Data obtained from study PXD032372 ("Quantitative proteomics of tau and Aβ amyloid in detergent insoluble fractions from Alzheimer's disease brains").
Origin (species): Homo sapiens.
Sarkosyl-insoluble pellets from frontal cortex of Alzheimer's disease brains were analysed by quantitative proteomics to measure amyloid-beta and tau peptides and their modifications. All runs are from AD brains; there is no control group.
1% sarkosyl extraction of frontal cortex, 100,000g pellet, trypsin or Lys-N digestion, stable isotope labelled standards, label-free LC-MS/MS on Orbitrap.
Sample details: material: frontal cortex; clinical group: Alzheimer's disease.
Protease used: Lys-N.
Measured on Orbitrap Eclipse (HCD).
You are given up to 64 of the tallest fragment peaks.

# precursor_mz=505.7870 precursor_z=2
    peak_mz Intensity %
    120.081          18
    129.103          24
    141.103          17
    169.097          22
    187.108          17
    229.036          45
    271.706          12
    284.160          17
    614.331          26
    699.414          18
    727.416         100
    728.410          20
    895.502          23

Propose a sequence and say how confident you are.
KIWADIPAP
Reliability: 99%

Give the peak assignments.
169.097: y2-H2O, 187.108: y2, 284.160: y3, 614.331: b5, 727.416: b6, 895.502: b8

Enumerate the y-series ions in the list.
y2 and y3.

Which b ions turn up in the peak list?
b5, b6 and b8.